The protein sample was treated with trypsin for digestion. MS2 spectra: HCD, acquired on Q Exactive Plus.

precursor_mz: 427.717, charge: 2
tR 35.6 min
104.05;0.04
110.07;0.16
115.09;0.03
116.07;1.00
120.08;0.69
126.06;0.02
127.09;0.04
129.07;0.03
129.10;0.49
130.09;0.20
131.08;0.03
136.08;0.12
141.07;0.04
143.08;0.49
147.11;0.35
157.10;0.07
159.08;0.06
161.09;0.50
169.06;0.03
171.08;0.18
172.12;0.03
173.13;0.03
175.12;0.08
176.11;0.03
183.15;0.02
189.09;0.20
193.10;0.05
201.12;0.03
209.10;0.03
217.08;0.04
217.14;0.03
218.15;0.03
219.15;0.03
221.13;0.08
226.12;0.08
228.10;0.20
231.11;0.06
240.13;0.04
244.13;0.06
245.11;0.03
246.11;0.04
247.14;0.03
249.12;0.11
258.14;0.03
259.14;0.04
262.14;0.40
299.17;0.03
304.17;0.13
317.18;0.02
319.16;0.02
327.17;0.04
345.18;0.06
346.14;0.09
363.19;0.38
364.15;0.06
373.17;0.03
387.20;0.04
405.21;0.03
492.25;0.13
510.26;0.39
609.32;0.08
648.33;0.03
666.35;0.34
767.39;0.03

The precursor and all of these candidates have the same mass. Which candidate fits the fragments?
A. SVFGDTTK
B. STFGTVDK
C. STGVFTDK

Best fit: C
Series b and y, matched ions: 2 for A, 5 for B and 11 for C.

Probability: 99%
Peak annotations: y1 at 147.11, y2 at 262.14, y3 at 363.19, y4 at 510.26, y5 at 609.32, y6 at 666.35, y7 at 767.39, b2 at 189.09, b3 at 246.11, b4 at 345.18, b5 at 492.25, y1-H2O at 129.10, y1-NH3 at 130.09, y2-H2O at 244.13, y2-NH3 at 245.11, y6-H2O at 648.33, b2-H2O at 171.08, b3-H2O at 228.10, b4-H2O at 327.17, a2 at 161.09, a4 at 317.18, int. TG-CO at 131.08, int. TG-H2O at 141.07, int. GV at 157.10, int. TG at 159.08, int. TD at 217.08, int. VF-CO at 219.15, int. FT-CO at 221.13, int. FT-H2O at 231.11, int. TGV-H2O at 240.13, int. VF at 247.14, int. FT at 249.12, int. TGV at 258.14, int. GVF at 304.17, int. FTD-H2O at 346.14, int. FTD at 364.15, int. TGVF at 405.21, imm. F at 120.08